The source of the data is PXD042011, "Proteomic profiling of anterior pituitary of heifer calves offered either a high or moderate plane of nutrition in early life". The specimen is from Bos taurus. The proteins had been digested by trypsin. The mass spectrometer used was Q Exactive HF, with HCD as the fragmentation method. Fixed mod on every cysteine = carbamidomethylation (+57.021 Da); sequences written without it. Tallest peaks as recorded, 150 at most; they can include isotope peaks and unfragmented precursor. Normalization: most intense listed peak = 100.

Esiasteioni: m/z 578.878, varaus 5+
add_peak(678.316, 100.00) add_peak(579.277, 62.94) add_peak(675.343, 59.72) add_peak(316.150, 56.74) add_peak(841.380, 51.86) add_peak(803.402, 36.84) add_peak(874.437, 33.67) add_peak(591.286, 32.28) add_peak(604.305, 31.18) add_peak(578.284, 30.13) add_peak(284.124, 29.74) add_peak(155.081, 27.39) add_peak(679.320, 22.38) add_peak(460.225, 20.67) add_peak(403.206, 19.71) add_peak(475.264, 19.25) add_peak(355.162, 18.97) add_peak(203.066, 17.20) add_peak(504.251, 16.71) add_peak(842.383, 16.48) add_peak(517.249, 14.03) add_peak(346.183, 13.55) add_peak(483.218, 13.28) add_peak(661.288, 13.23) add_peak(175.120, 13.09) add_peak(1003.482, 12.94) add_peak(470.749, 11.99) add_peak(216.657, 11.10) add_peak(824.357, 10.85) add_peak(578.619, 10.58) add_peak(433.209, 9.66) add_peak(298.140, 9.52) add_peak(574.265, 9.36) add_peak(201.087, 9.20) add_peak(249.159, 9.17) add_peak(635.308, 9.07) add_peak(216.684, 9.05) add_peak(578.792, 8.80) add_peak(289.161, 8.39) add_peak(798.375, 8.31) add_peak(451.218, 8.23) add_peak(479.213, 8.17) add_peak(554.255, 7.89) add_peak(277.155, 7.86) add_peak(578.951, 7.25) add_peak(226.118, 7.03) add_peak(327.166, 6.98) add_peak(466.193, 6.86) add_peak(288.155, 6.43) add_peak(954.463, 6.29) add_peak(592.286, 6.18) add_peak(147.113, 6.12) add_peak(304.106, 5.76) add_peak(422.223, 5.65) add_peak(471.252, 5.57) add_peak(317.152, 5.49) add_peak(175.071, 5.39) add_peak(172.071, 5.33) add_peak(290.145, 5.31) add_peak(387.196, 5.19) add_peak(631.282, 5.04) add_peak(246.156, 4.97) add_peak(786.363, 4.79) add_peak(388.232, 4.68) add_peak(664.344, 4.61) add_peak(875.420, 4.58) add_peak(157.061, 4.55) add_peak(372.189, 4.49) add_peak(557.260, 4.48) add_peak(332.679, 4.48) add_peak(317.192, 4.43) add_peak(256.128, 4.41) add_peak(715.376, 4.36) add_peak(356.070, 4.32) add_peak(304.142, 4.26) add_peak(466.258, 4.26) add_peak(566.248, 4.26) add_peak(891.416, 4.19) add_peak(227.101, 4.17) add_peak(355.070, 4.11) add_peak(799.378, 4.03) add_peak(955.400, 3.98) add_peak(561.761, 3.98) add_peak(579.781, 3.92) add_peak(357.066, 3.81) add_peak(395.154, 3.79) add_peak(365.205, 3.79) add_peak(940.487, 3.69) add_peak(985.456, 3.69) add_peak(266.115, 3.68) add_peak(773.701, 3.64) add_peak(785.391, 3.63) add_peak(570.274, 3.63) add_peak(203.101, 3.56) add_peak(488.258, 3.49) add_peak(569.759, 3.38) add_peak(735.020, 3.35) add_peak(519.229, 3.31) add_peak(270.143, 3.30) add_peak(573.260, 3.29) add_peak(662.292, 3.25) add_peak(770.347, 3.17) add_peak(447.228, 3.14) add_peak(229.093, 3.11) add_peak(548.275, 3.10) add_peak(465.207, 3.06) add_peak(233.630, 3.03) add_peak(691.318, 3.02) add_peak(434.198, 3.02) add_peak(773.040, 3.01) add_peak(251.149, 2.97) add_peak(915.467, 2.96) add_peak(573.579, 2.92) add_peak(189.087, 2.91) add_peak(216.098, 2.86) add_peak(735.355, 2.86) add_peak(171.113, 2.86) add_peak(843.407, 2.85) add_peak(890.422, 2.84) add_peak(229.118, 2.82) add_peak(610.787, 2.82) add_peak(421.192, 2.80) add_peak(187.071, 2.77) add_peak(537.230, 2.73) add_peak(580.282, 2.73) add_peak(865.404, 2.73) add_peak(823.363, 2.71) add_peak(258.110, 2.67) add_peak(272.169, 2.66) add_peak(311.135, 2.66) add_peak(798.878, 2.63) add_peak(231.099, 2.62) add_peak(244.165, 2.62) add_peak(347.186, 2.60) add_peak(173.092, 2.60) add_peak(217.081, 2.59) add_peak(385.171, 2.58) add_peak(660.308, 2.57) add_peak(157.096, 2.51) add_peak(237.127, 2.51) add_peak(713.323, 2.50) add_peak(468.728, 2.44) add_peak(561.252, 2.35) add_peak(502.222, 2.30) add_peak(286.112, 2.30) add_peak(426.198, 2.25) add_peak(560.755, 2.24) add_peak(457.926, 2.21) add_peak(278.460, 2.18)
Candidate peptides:
#1 RAHTPTPGIYMGRPTHSGGGGGGGGGGGGGGGR, probability 0.90
Calculated mass: 2889.3550 Da
Intensity explained: 18%
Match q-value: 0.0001
Protein: Transformer-2 protein homolog alpha (TRA2A, Q2KJ71)
Protein's organism: Bos taurus
Annotation: 175.120 (y1); 289.161 (y3); 346.183 (y4); 403.206 (y5); 460.225 (y6); 517.249 (y7); 574.265 (y8); 631.282 (y9); 316.150 (y9^2); 365.205 (b3); 466.258 (b4); 233.630 (b4^2); 664.344 (b6); 332.679 (b6^2); 735.020 (b23^3); 773.040 (b25^3); 604.305 (b11-H2O^2); 172.071 (internal GGG); 229.093 (internal GGGG); 256.128 (internal TPG); 347.186 (y4+i); 735.355 (b23^3+i)
Another precursor seems to contribute: GPEAQAESAAAR, 2+, precursor 579.28. Ions: 155.081 (b2); 246.156 (y2); 284.124 (b3); 317.192 (y3); 355.162 (b4); 388.232 (y4); 475.264 (y5); 483.218 (b5); 554.255 (b6); 675.343 (y7); 803.402 (y8); 874.437 (y9); 1003.482 (y10)